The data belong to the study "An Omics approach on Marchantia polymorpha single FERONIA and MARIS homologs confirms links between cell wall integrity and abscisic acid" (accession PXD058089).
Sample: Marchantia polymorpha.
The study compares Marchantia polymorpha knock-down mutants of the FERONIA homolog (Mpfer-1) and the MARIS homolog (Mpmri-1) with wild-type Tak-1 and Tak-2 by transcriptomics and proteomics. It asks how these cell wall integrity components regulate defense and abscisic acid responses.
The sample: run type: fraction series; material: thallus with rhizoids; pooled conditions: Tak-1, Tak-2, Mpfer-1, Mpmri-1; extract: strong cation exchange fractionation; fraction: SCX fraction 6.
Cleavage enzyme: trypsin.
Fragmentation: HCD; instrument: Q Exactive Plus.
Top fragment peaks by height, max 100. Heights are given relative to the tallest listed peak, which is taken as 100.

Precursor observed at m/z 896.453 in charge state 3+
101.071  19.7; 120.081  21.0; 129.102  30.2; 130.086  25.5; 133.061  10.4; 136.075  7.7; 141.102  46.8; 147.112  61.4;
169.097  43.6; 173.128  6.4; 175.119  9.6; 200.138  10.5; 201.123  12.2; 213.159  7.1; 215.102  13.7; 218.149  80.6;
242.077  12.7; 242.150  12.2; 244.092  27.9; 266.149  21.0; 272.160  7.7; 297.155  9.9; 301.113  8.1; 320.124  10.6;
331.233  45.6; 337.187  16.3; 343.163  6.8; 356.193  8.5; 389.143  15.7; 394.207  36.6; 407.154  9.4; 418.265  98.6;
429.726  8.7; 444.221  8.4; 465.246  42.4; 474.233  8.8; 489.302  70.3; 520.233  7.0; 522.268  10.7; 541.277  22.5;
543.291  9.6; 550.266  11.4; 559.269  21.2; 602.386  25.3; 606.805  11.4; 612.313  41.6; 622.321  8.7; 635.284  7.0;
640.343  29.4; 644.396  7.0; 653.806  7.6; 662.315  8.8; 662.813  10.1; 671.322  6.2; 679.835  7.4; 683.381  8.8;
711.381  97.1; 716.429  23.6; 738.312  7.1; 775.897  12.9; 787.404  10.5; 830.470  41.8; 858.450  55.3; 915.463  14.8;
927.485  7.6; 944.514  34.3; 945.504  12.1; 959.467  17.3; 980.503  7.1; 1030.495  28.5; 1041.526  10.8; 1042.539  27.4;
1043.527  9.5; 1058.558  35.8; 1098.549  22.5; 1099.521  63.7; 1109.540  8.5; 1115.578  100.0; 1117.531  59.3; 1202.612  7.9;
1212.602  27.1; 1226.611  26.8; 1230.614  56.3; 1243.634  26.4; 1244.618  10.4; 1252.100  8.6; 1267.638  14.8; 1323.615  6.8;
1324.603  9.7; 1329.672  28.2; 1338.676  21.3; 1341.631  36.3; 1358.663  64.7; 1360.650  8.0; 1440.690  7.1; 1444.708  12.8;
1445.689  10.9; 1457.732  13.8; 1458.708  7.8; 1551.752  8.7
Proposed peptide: APPAQFVFGDSLVDQGNNNNLASLAK
Estimated probability: 0.80
Competing matches: PAPAQFVFGDSLVDQGNNNNLASLAK, probability 0.15
The peaks leave doubt about the order of one residue pair.
Measured neutral mass: 2686.337 Da
Peaks accounted for (top candidate): imm(Q) 101.071, imm(F) 120.081, y(1)-H2O 129.102, y(1)-NH3 130.086, a(2) 141.102, y(1) 147.112, b(2) 169.097, y(2)-H2O 200.138, y(2)-NH3 201.123, internal LV 213.159, internal VD 215.102, y(2) 218.149, internal DQ 244.092, b(3) 266.149, internal LAS 272.160, internal PAQ 297.155, internal DQG 301.113, internal FGD 320.124, y(3) 331.233, b(4) 337.187, internal VDQ 343.163, internal PPAQ 394.207, internal FGDS 407.154, y(4) 418.265, internal PAQF 444.221, b(5) 465.246, y(5) 489.302, internal QFVF 522.268, internal PPAQF 541.277, internal PAQFV 543.291, y(6) 602.386, b(6) 612.313, y(12)++ 622.321, internal PPAQFV 640.343, y(13)-NH3++ 671.322, y(13)++ 679.835, b(7) 711.381, y(7) 716.429, y(8) 830.470, b(8) 858.450, b(9) 915.463, y(9)-NH3 927.485, y(9) 944.514, b(10) 1030.495, y(10)-NH3 1041.526, y(10) 1058.558, y(11)-NH3 1098.549, b(11)-H2O 1099.521, y(11) 1115.578, b(11) 1117.531, a(12) 1202.612, b(12)-H2O 1212.602, y(12)-NH3 1226.611, b(12) 1230.614, y(12) 1243.634, b(13) 1329.672, y(13)-NH3 1341.631, y(13) 1358.663, b(14) 1444.708, y(14) 1457.732